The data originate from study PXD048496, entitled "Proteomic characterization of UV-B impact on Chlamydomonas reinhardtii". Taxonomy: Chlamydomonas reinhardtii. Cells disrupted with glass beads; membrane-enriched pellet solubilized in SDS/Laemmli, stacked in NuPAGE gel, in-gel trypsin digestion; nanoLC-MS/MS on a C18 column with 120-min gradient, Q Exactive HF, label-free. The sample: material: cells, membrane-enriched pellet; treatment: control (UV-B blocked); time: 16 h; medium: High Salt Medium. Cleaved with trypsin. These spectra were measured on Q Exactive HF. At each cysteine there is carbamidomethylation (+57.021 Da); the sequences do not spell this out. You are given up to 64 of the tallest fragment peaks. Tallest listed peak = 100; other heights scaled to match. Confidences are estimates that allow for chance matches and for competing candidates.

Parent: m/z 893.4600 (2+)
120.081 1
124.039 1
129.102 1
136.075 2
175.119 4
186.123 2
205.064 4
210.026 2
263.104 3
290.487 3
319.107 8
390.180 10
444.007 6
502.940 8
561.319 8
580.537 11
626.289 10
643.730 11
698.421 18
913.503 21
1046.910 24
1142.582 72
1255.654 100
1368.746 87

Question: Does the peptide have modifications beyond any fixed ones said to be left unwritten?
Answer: Yes, this peptide carries oxidation on M2.

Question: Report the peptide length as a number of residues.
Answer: Residues: 16.

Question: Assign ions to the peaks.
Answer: 1255.654: y11, 1368.746: y12, 1142.582: y10, 913.503: y8, 698.421: y6, 319.107: b3, 175.119: y1, 205.064: b2

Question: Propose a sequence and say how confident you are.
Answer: GM[+15.9949]NVLLNDTNPLALER
Confidence in the match: 99%

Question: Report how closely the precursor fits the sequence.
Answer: Referenced to the computed m/z of 893.4618, the error is -2.0 ppm.

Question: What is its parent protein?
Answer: 3-hydroxybutyryl-CoA dehydrogenase (CHLRE_12g534350v5, A0A2K3D509), residues 26 to 41.